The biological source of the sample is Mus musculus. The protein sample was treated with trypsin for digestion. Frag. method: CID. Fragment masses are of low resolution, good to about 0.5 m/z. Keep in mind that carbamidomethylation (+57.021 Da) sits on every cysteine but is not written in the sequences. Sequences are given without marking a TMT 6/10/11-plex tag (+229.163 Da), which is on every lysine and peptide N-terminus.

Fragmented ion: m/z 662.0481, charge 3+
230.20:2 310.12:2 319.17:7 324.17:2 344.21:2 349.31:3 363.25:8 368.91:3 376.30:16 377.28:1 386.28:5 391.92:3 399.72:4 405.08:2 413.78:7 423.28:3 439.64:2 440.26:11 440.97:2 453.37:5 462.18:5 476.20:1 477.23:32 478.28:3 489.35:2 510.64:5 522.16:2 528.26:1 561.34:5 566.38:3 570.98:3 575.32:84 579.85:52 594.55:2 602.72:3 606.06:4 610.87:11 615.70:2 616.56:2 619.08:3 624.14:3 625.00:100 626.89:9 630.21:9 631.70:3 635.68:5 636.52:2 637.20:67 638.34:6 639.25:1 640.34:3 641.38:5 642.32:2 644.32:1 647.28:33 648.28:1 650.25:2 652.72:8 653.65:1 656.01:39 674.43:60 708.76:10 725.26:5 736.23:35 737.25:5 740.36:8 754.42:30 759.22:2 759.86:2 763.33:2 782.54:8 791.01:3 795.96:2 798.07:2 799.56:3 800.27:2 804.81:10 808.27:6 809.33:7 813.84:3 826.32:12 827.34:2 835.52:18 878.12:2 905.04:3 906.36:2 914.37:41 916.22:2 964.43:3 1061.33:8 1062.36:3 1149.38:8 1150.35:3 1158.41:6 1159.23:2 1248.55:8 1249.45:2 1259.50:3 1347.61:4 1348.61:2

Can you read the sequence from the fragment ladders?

At charge 3+, a precursor m/z of 662.0481 gives a neutral mass of 1983.122 Da.

y ions: C-terminus first, starting mass water plus a proton (19.018):
y1 376.30: +357.28 = K(+229.16)
y2 477.23: +100.93 = T
y3 637.20: +159.97 = C(+57.02)
y4 736.23: +99.03 = V
y5 835.52: +99.29 = V
y6 964.43: +128.91 = E
y7 1061.33: +96.90 = P
y8 1158.41: +97.08 = P
y9 1259.50: +101.09 = T
Beyond the last y ion, up to the whole peptide (MH+): 724.63 = a gap (residues unknown)

Take a proton (1.007) as the start and read the b series from the N-terminus:
b? 725.26: +724.25 = a gap (residues unknown)
b? 826.32: +101.06 = T
b? 1248.55: +422.23 = a gap (residues unknown)
b? 1347.61: +99.06 = V
From: last b ion; to: whole peptide (MH+ - H2O); difference: 618.51 = a gap (residues unknown)

That gives [724.25]TPPEVVCTK; these steps do not settle the rest.

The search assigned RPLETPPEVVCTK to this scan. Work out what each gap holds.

- (+229.16)-RPLE: calculated 724.443, observed 724.25
Calculated mass 1983.123 Da; observed 1983.122 Da.

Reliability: confident
Assigned peaks: y1 at 376.30 | y2 at 477.23 | y3 at 637.20 | y4 at 736.23 | y5 at 835.52 | y6 at 964.43 | y7 at 1061.33 | y8 at 1158.41 | y8^2 at 579.85 | y9 at 1259.50 | y9^2 at 630.21 | b4 at 725.26 | b5 at 826.32 | b6^2 at 462.18 | b7^2 at 510.64 | b8^2 at 575.32 | b9 at 1248.55 | b9^2 at 625.00 | b10 at 1347.61 | b10^2 at 674.43 | b11^2 at 754.42 | b12^2 at 804.81 | b5-NH3 at 809.33 | prec-H2O^3 at 656.01 | y1 13C at 377.28 | y2 13C at 478.28 | y3 13C at 638.34 | y4 13C at 737.25 | b5 13C at 827.34 | y7 13C at 1062.36 | y8 13C at 1159.23 | b9 13C at 1249.45 | b10 13C at 1348.61